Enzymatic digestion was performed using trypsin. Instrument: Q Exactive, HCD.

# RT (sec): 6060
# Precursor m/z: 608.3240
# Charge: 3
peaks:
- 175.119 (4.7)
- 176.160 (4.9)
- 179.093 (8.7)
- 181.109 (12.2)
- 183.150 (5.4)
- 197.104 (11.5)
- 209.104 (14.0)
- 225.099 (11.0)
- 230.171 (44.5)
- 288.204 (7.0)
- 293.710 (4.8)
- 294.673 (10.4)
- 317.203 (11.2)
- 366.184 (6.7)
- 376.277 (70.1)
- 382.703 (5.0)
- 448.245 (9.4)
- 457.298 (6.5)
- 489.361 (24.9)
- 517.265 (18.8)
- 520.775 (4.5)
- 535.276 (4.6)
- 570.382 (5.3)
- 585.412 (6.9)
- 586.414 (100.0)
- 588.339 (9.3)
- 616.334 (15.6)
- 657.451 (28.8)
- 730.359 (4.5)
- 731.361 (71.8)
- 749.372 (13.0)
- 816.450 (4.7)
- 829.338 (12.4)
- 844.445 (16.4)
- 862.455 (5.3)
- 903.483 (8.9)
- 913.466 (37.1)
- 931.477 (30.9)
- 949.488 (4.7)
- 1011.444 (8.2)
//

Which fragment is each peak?
376.277,y1
489.361,y2
586.414,y3
293.710,y3++
657.451,y4
317.203,b1
448.245,b2
829.338,b5
517.265,b3-H3PO4
616.334,b4-H3PO4
731.361,b5-H3PO4
844.445,b6-H3PO4
931.477,b7-H3PO4
1011.444,b7-H2O
181.109,internal HA-CO
197.104,internal SH-CO
209.104,internal HA
225.099,internal SH
230.171,tag ion

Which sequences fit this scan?
[+229.1629]-SMS[+79.9663]VDLSHAPLK[+229.1629] 0.95

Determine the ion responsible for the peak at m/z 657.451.
What appears at m/z 657.451 is y4, namely the last 4 residues (APLK), charge 1+.

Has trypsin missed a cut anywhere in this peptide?
No.